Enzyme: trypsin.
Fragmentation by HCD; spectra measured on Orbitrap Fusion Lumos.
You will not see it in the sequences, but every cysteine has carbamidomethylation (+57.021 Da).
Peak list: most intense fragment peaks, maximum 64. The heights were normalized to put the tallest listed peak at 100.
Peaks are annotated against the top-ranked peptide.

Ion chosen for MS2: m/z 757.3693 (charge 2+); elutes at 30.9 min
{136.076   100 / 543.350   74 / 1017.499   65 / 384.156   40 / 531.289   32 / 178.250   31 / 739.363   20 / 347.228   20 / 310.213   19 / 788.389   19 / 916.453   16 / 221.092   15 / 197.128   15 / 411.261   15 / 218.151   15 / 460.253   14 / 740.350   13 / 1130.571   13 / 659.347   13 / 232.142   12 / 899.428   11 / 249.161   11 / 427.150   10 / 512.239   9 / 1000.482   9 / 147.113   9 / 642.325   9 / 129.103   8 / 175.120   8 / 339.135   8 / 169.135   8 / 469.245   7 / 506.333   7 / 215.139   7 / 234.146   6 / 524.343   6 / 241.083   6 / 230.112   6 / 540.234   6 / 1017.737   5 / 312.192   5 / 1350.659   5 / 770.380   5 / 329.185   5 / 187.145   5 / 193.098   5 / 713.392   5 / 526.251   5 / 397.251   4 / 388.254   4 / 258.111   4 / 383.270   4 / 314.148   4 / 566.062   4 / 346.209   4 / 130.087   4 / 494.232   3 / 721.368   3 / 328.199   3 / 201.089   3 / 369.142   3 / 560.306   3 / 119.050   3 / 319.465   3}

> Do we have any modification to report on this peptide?
No modifications to list.

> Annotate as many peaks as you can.
129.103 y1-H2O+, 130.087 y1-NH3+, 136.076 immonium Y, 147.113 y1+, 187.145 int(IT-CO), 193.098 a2+, 197.128 int(IT-H2O), 215.139 int(IT), 218.151 y2+, 221.092 b2+, 230.112 int(TQ), 258.111 int(QE), 314.148 int(QAN), 328.199 y3-H2O+, 329.185 y3-NH3+, 346.209 y3+, 384.156 b3+, 460.253 y4+, 531.289 y5+, 642.325 y6-NH3+, 659.347 y6+, 770.380 y7-H2O+, 788.389 y7+, 899.428 y8-NH3+, 916.453 y8+, 1000.482 y9-NH3+, 1017.499 y9+, 1130.571 y10+, 1350.659 y12+

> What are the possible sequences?
YGYITQEQANQAK (0.99)

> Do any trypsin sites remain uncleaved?
Zero.

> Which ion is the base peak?
mz=136.076; ion=immonium Y; description=the immonium ion of tyrosine